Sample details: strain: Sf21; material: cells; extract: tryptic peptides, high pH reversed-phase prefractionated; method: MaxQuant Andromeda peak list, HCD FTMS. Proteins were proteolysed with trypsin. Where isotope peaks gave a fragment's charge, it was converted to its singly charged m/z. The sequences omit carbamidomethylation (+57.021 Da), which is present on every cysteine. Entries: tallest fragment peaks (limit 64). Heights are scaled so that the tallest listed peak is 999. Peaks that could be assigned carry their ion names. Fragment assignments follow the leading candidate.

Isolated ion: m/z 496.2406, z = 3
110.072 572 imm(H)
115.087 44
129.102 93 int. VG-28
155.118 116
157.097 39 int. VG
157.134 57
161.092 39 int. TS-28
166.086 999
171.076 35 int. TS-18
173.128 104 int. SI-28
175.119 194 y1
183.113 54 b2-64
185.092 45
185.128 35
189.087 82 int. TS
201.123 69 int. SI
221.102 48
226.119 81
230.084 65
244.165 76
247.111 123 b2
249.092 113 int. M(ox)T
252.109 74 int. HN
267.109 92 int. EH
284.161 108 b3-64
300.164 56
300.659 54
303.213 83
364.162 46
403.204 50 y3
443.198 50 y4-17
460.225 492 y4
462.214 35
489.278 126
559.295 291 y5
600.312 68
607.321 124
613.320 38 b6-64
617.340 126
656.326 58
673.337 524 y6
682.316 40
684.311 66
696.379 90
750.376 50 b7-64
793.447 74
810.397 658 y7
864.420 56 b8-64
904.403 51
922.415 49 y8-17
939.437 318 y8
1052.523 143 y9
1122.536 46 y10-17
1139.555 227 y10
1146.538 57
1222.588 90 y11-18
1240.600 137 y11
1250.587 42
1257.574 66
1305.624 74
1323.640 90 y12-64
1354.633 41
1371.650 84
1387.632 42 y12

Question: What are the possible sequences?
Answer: VM(ox)TSIEHNVGNNR
Confidence in the match: 0.99

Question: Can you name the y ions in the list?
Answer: y1, y3, y4, y5, y6, y7, y8, y9, y10, y11 and y12.